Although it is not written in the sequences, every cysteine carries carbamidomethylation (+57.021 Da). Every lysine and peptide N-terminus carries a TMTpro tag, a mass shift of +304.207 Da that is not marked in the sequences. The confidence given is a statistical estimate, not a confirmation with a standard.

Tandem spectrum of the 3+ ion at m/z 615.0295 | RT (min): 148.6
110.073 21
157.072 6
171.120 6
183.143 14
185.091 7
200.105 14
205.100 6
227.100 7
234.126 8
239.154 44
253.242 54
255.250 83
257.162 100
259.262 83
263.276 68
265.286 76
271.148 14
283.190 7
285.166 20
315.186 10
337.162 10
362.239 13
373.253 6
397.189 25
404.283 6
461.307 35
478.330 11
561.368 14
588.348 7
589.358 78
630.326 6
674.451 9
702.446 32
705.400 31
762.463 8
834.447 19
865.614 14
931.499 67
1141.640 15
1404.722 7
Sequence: GVQIPLPEGINFVR 99%
Theoretical neutral mass: 1842.0688 Da
Error: -1.2 ppm
Explained intensity: 39%
Protein match: Phospholipid transfer protein (Pltp, G3H8V4)
Residues: 433-446
Fragment ions:
110.073 21 ?
157.072 6 ?
171.120 6 ?
183.143 14 ?
185.091 7 ?
200.105 14 ?
205.100 6 ?
227.100 7 ?
234.126 8 ?
239.154 44 ?
253.242 54 ?
255.250 83 ?
257.162 100 y(2)-NH3
259.262 83 ?
263.276 68 ?
265.286 76 ?
271.148 14 ?
283.190 7 ?
285.166 20 ?
315.186 10 ?
337.162 10 ?
362.239 13 b(1)
373.253 6 ?
397.189 25 ?
404.283 6 ?
461.307 35 b(2)
478.330 11 ?
561.368 14 a(3)
588.348 7 ?
589.358 78 b(3)
630.326 6 ?
674.451 9 a(4)
702.446 32 b(4)
705.400 31 y(6)
762.463 8 ?
834.447 19 y(7)
865.614 14 ?
931.499 67 y(8)
1141.640 15 y(10)
1404.722 7 ?

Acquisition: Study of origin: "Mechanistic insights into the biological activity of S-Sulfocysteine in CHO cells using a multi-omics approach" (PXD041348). organism=Cricetulus griseus. Sample details: run type: fraction series; strain: CHO-K1 GS; material: cells; extract: tryptic peptides, high pH reversed-phase fraction; fraction: fraction 4. Protein cleavage by trypsin. Acquisition was done on timsTOF Pro.